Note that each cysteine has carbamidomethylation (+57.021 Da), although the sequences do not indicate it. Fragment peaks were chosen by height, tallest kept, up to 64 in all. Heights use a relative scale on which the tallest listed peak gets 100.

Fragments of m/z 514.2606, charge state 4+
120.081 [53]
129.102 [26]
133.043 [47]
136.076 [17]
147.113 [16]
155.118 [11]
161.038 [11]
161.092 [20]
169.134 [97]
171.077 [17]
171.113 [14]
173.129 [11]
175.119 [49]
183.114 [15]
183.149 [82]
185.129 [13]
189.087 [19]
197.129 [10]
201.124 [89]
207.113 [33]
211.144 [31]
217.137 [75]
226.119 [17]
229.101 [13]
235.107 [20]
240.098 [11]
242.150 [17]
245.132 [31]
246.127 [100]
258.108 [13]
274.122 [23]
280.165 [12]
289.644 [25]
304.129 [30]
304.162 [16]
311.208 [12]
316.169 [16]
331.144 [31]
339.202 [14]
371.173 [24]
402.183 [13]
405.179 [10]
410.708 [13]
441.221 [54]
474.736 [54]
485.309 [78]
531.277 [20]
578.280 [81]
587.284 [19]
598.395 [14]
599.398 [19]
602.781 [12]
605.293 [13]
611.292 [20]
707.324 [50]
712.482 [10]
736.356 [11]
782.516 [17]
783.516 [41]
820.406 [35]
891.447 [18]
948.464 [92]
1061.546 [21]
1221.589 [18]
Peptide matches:
* TSSFSLPICLGALEHHER (prob. 99%)
Mods: only the fixed ones | Chemical formula: C89H140N26O28S | Explained intensity: 45% | Cleavages seen: 11 of 17 | From protein: HD domain protein (TDE_1256, Q73N99) | Protein positions: 232-249 | Precursor neutral mass: 2053.013 Da
Fragment assignments: immonium F 120.081; immonium C(cam) 133.043; a2 161.092; b2-H2O 171.077; y1 175.119; b2 189.087; LGA internal 242.150; b3-H2O 258.108; y4++ 289.644; y2 304.162; CLG internal 331.144; PIC internal 371.173; CLGA internal 402.183; b4-H2O 405.179; y6++ 410.708; y3 441.221; y8++ 474.736; y9++ 531.277; y4 578.280; y10-NH3++ 602.781; b6-H2O 605.293; y10++ 611.292; y5 707.324; y6 820.406; y7 891.447; y8 948.464; y9 1061.546; y10 1221.589
Further peaks fit a co-eluting peptide: LMAIIPAGLK, charge 2, m/z 513.82; its peaks: y1 147.113; b2 245.132; b3 316.169; y5 485.309; y6 598.395; y8 782.516

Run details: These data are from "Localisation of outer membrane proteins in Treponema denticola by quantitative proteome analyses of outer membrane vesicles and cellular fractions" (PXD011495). The specimen is from Treponema denticola ATCC 35405. Experimental condition: strain: ATCC 35405. The enzyme used for digestion was trypsin. Mass spectrometer Q Exactive, fragmentation HCD.